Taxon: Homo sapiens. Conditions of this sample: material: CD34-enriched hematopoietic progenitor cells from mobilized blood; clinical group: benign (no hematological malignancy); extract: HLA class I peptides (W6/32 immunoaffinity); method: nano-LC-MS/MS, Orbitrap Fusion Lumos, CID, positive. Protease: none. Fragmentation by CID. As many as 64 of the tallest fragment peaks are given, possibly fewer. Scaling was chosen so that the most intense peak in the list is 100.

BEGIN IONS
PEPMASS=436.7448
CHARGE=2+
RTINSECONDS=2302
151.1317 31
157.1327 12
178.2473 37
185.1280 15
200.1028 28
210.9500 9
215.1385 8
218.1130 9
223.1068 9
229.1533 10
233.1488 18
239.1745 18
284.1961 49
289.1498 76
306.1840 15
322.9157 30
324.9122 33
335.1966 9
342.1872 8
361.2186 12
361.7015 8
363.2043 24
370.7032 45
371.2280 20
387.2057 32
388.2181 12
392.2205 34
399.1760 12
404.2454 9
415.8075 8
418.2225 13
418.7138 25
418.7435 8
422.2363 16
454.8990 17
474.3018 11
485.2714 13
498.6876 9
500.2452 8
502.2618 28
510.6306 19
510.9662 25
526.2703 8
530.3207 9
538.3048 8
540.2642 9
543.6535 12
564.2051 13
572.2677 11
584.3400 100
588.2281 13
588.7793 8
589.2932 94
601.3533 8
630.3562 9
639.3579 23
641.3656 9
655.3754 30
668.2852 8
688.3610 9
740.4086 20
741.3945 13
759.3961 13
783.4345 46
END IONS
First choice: ALVSGGVAQA, 99%
Formula: C37H65N11O13
Monoisotopic mass: 871.4763 Da
Matched intensity: 42%
Bond coverage: 7 of 9
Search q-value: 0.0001
Organism: Homo sapiens
Stretches of unproven order: A1-L2
What each peak is: 584.3400 = b7; 589.2932 = y7; 289.1498 = y3; 284.1961 = b3; 783.4345 = b9; 655.3754 = b8; 200.1028 = y2-H2O; 502.2618 = y6; 371.2280 = b4; 185.1280 = b2; 485.2714 = b6; 157.1327 = a2; 388.2181 = y4; 572.2677 = y7-NH3; 218.1130 = y2; 688.3610 = y8